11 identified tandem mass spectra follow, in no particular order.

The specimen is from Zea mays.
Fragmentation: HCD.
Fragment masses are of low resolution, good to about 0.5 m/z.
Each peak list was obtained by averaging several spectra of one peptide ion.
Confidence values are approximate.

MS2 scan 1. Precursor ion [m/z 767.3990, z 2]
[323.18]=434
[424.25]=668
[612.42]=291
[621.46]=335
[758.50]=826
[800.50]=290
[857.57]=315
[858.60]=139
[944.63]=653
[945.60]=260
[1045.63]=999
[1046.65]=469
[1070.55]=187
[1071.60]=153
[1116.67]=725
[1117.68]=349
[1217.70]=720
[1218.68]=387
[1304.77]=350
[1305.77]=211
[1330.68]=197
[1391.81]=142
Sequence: AASSTATSVHDFIVK
Confidence: 99%
Other possibilities: -
Ion assignments: 621.46 is y5, 857.57 is y7, 858.60 is y7 isotope, 944.63 is y8, 945.60 is y8 isotope, 1045.63 is y9, 1046.65 is y9 isotope, 1116.67 is y10, 1117.68 is y10 isotope, 1217.70 is y11, 1218.68 is y11 isotope, 1304.77 is y12, 1305.77 is y12 isotope, 1391.81 is y13

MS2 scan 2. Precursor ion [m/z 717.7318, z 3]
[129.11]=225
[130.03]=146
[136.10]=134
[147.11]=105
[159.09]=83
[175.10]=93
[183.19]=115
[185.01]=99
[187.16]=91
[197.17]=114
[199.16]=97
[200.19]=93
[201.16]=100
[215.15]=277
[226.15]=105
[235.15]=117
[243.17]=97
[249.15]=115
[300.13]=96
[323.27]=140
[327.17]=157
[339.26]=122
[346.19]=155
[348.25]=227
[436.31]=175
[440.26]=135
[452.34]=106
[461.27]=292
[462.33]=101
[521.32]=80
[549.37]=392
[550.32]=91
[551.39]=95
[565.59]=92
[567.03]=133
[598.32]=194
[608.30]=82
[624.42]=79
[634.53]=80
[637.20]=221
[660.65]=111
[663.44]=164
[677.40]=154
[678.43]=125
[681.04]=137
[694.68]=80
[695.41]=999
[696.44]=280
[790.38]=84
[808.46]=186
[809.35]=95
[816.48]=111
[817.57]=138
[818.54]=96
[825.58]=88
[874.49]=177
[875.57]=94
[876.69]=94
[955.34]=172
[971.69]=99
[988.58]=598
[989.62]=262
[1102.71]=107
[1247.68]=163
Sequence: EIPPQLILPDNILPHN(deam)AQK
Confidence: 90%
Other possibilities: EIPPQLILPDNILPHNAQ(deam)K (confidence 10%)
The doubt is over which residue is modified.
Ion assignments (best match): 129.11 is y1-18, 147.11 is y1, 215.15 is a2, 243.17 is b2, 346.19 is y3, 348.25 is y6(2+), 461.27 is y4, 462.33 is y4 isotope, 598.32 is y5, 624.42 is y11(2+), 663.44 is b12-18(2+), 677.40 is y6-18, 681.04 is y12(2+), 695.41 is y6, 696.44 is y6 isotope, 808.46 is y7, 809.35 is y7 isotope, 955.34 is y17(2+), 1247.68 is y11

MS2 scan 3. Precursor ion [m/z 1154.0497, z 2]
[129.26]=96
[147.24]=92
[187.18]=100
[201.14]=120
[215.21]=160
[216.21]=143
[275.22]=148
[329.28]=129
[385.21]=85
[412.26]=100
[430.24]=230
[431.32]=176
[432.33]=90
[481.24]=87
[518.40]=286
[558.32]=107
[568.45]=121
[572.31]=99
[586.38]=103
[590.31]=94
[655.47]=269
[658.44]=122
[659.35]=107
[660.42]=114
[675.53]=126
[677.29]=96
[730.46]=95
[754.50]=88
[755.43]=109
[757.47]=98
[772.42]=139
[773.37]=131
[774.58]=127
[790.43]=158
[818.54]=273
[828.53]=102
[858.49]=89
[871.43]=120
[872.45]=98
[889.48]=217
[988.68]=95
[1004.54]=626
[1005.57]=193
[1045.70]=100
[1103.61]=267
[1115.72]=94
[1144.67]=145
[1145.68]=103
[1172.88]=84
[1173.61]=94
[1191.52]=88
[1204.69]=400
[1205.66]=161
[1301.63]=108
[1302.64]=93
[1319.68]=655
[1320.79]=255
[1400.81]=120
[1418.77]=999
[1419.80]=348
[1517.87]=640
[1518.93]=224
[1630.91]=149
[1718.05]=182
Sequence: DVNTC(cam)SLVVDTVGEYHSGVGAK
Confidence: 99%
Other possibilities: -
Ion assignments: 147.24 is y1, 187.18 is a2, 201.14 is y2-17, 215.21 is b2, 275.22 is y3, 329.28 is b3, 412.26 is b4-18, 430.24 is b4, 431.32 is y5, 518.40 is y6, 572.31 is b5-18, 590.31 is b5, 655.47 is y7, 660.42 is y13(2+) or b6-17, 677.29 is b6, 772.42 is b7-18, 790.43 is b7, 818.54 is y8, 871.43 is b8-18, 889.48 is b8, 988.68 is b9, 1004.54 is y10, 1005.57 is y10 isotope, 1045.70 is b20(2+), 1103.61 is b10 or y11, 1204.69 is y12, 1205.66 is y12 isotope, 1319.68 is y13, 1320.79 is y13 isotope, 1400.81 is y14-18, 1418.77 is y14, 1419.80 is y14 isotope, 1517.87 is y15, 1518.93 is y15 isotope, 1630.91 is y16, 1718.05 is y17

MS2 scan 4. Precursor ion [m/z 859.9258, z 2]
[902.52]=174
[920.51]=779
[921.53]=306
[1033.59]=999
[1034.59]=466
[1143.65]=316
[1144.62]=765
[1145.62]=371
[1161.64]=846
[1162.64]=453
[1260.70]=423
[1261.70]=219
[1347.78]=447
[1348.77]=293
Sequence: EELSVQLENNSTLDK
Confidence: 90%
Other possibilities: -
Ion assignments: 902.52 is y8-18, 920.51 is y8, 921.53 is y8 isotope, 1033.59 is y9, 1034.59 is y9 isotope, 1161.64 is y10, 1162.64 is y10 isotope, 1260.70 is y11, 1261.70 is y11 isotope, 1347.78 is y12, 1348.77 is y12 isotope

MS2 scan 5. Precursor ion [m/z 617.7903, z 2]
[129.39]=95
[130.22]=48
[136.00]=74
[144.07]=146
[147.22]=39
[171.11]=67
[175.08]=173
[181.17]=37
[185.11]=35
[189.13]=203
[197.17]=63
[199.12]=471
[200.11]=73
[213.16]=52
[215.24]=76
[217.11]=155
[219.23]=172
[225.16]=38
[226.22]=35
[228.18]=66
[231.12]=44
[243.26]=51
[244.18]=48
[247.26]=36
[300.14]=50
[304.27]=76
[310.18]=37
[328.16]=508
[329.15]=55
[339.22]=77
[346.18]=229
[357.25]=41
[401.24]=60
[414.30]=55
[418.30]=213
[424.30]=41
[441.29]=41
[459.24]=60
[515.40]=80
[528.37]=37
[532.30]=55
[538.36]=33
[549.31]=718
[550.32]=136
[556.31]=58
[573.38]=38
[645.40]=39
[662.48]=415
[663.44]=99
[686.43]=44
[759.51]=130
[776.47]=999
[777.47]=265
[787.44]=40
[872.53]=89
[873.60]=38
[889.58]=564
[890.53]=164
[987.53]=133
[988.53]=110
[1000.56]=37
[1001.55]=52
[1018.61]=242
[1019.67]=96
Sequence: DTELNIMNER
Confidence: 99%
Other possibilities: -
Ion assignments: 175.08 is y1, 189.13 is a2, 199.12 is b2-18, 217.11 is b2, 304.27 is y2, 328.16 is b3-18, 346.18 is b3, 401.24 is y3-17, 418.30 is y3, 441.29 is b4-18, 459.24 is b4, 532.30 is y4-17, 549.31 is y4, 550.32 is y4 isotope, 556.31 is b5-17, 573.38 is b5, 645.40 is y5-17, 662.48 is y5, 663.44 is y5 isotope, 686.43 is b6, 759.51 is y6-17, 776.47 is y6, 777.47 is y6 isotope, 872.53 is y7-17, 873.60 is y7-17 isotope, 889.58 is y7, 890.53 is y7 isotope, 1000.56 is y8-18, 1001.55 is y8-17, 1018.61 is y8, 1019.67 is y8 isotope

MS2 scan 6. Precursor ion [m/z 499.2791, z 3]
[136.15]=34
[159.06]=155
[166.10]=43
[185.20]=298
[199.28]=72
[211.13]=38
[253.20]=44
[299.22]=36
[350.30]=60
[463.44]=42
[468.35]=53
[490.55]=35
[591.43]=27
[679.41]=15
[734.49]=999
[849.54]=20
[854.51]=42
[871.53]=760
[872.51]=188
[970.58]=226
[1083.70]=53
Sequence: DLALLVHGSSNITR
Confidence: 90%
Other possibilities: -
Ion assignments: 211.13 is b2-18, 734.49 is y7, 854.51 is y8-17, 871.53 is y8, 872.51 is y8 isotope, 970.58 is y9, 1083.70 is y10

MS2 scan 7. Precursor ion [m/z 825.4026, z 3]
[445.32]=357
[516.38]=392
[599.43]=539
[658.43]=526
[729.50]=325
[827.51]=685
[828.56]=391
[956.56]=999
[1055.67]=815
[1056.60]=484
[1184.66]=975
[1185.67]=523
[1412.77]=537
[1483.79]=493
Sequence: ATLDENFSLADIEVEVEIDSHK
Confidence: 90%
Other possibilities: -
Ion assignments: 599.43 is y5, 827.51 is y7, 828.56 is y7 isotope, 956.56 is y8, 1055.67 is y9, 1056.60 is y9 isotope, 1184.66 is y10, 1185.67 is y10 isotope, 1412.77 is y12, 1483.79 is y13

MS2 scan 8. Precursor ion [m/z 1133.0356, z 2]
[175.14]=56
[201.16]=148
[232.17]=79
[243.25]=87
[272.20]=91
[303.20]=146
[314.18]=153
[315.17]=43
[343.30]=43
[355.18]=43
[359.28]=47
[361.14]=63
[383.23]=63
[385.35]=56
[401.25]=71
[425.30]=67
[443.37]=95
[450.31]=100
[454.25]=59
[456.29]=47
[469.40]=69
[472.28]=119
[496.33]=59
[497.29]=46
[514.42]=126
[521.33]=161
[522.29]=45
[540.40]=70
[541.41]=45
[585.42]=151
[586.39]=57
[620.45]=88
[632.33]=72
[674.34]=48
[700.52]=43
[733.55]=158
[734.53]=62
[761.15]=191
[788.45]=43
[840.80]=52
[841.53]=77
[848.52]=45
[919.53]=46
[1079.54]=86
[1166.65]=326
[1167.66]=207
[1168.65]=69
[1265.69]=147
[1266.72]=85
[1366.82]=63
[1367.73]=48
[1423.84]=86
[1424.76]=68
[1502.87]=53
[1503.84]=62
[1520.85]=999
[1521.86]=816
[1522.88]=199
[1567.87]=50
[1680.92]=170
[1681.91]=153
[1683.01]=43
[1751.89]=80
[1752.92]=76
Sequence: AEIEAAC(cam)PGTVSC(cam)ADIVAFAGR
Confidence: 99%
Other possibilities: -
Ion assignments: 175.14 is y1, 201.16 is b2, 232.17 is y2, 303.20 is y3, 314.18 is b3, 425.30 is b4-18, 443.37 is b4, 450.31 is y4, 496.33 is b5-18, 514.42 is b5, 521.33 is y5, 522.29 is y5 isotope, 585.42 is b6, 586.39 is b6 isotope, 620.45 is y6, 733.55 is y7, 734.53 is y7 isotope, 761.15 is y15(2+), 848.52 is y8, 919.53 is y9, 1079.54 is y10, 1166.65 is y11, 1167.66 is y11 isotope, 1265.69 is y12, 1266.72 is y12 isotope, 1366.82 is y13, 1367.73 is y13 isotope, 1423.84 is y14, 1424.76 is y14 isotope, 1502.87 is y15-18, 1503.84 is y15-17, 1520.85 is y15, 1521.86 is y15 isotope, 1680.92 is y16, 1681.91 is y16 isotope, 1751.89 is y17, 1752.92 is y17 isotope

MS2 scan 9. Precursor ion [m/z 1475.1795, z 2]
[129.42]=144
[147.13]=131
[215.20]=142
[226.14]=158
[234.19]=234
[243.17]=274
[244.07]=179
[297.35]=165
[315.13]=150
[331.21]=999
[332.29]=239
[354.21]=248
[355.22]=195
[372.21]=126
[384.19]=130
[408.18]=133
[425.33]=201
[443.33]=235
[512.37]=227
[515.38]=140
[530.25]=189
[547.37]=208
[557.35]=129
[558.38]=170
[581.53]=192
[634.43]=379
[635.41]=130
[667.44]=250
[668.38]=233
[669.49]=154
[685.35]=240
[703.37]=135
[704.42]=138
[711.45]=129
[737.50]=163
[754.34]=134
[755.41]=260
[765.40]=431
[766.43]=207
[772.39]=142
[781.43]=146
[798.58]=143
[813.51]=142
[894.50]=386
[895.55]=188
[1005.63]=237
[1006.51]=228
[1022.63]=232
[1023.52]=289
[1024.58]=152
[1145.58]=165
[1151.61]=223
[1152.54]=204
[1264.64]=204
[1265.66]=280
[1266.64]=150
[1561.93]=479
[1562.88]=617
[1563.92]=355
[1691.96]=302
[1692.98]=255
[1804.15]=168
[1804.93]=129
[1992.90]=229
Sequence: ELEANQSGQTSLESPLLEQ(deam)EMSTDPSK
Confidence: 98%
Other possibilities: -
Ion assignments: 147.13 is y1, 215.20 is a2, 234.19 is y2, 243.17 is b2, 331.21 is y3, 354.21 is b3-18, 372.21 is b3, 425.33 is b4-18, 443.33 is b4, 530.25 is y5-17, 547.37 is y5, 557.35 is b5, 634.43 is y6, 635.41 is y6 isotope, 667.44 is b6-18, 685.35 is b6, 754.34 is b7-18, 755.41 is b7-17, 765.40 is y7, 766.43 is y7 isotope, 772.39 is b7, 894.50 is y8, 895.55 is y8 isotope, 1023.52 is y9, 1024.58 is y9 isotope, 1145.58 is b11, 1152.54 is y10, 1265.66 is y11, 1266.64 is y11 isotope, 1562.88 is y14, 1563.92 is y14 isotope, 1691.96 is y15, 1692.98 is y15 isotope, 1804.93 is y16, 1992.90 is y18

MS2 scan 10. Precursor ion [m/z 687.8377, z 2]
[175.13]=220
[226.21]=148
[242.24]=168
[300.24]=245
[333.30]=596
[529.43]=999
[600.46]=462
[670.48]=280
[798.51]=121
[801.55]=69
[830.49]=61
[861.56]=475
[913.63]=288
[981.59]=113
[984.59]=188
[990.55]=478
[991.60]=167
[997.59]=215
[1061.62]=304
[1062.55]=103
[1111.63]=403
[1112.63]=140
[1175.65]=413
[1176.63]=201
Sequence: AQNAENM(ox)APVSVK
Confidence: 99%
Other possibilities: -
Ion assignments: 333.30 is y3, 529.43 is y5, 600.46 is y6, 861.56 is y8, 990.55 is y9, 991.60 is y9 isotope, 1061.62 is y10, 1062.55 is y10 isotope, 1111.63 is b11-18, 1112.63 is b11-18 isotope, 1175.65 is y11, 1176.63 is y11 isotope

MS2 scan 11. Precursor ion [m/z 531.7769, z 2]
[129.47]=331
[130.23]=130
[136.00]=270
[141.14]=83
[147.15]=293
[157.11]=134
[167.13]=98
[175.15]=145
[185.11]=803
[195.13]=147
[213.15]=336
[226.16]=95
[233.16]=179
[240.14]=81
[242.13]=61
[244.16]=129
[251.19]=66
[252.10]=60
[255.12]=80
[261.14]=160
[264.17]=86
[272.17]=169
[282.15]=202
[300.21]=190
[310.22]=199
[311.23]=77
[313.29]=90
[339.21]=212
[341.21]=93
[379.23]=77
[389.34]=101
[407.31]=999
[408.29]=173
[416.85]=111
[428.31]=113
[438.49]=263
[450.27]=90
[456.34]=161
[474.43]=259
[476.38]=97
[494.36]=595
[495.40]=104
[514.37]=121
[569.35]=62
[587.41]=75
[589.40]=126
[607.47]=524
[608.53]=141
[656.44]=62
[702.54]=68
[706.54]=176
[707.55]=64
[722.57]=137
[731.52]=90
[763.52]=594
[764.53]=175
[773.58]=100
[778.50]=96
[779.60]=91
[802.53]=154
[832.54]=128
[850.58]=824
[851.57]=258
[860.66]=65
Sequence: DPSGVLSPYK
Confidence: 99%
Other possibilities: -
Ion assignments: 147.15 is y1, 185.11 is a2, 195.13 is b2-18, 213.15 is b2, 272.17 is a3, 282.15 is b3-18, 300.21 is b3, 310.22 is y2, 339.21 is b4-18, 389.34 is y3-18, 407.31 is y3, 408.29 is y3 isotope, 428.31 is a5, 456.34 is b5, 474.43 is y9(2+), 494.36 is y4, 495.40 is y4 isotope, 569.35 is b6, 589.40 is y5-18, 607.47 is y5, 608.53 is y5 isotope, 656.44 is b7, 706.54 is y6, 707.55 is y6 isotope, 763.52 is y7, 764.53 is y7 isotope, 832.54 is y8-18, 850.58 is y8, 851.57 is y8 isotope